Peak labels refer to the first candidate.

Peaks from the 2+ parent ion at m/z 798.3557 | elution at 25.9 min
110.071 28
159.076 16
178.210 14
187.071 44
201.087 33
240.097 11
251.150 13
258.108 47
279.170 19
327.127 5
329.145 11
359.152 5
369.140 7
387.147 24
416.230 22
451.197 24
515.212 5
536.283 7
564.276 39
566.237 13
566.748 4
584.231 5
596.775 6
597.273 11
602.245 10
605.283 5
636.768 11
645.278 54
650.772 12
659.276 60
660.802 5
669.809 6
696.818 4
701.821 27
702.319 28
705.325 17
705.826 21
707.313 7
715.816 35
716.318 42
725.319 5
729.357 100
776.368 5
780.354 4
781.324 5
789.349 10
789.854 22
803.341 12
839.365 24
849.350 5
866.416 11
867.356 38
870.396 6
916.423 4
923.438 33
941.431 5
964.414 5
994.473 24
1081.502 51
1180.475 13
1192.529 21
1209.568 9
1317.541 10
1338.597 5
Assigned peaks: {"279.170": "y(2) +LF", "416.230": "y(3) +H", "729.357": "y(6) +PSE", "866.416": "y(7) +H", "923.438": "y(8) +G", "994.473": "y(9) +A", "1081.502": "y(10) +S", "1209.568": "y(11) +Q", "605.283": "y(11)++", "1338.597": "y(12) +E", "669.809": "y(12)++", "705.325": "y(13)++ +A", "187.071": "b(2) +GE", "258.108": "b(3) +A", "387.147": "b(4) +E", "515.212": "b(5) +Q", "602.245": "b(6) +S", "867.356": "b(9) +AGH", "964.414": "b(10) +P", "1180.475": "b(12) +SE", "1317.541": "b(13) +H", "659.276": "b(13)++", "715.816": "b(14)++ +L", "1192.529": "y(11)-NH3", "596.775": "y(11)-NH3++", "660.802": "y(12)-H2O++", "696.818": "y(13)-NH3++", "240.097": "b(3)-H2O", "369.140": "b(4)-H2O", "584.231": "b(6)-H2O", "849.350": "b(9)-H2O", "650.772": "b(13)-NH3++", "707.313": "b(14)-NH3++", "159.076": "a(2)", "359.152": "a(4)", "839.365": "a(9)", "789.349": "prec-H2O++", "789.854": "prec-NH3++", "201.087": "internal EA", "251.150": "internal HL", "329.145": "internal AEQ", "451.197": "internal HPSE", "564.276": "internal PSEHL", "110.071": "immonium H", "705.826": "y(13)++ isotope", "716.318": "b(14)++ isotope"}
Ranking: {"GEAEQSAGHPSEHLF": 0.99}
Monoisotopic mass: 1594.7012 Da
Matched intensity: 81%
Observed mass: 1594.697 Da
Cleavage: one end was not made by the enzyme

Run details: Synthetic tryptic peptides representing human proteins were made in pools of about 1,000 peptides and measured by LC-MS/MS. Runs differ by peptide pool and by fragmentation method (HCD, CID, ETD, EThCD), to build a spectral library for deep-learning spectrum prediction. Recorded for this sample: run type: standard; material: synthetic tryptic peptide pool. Fragment spectra were generated by HCD and measured on Orbitrap Fusion ETD. These are synthetic peptides, not a digest.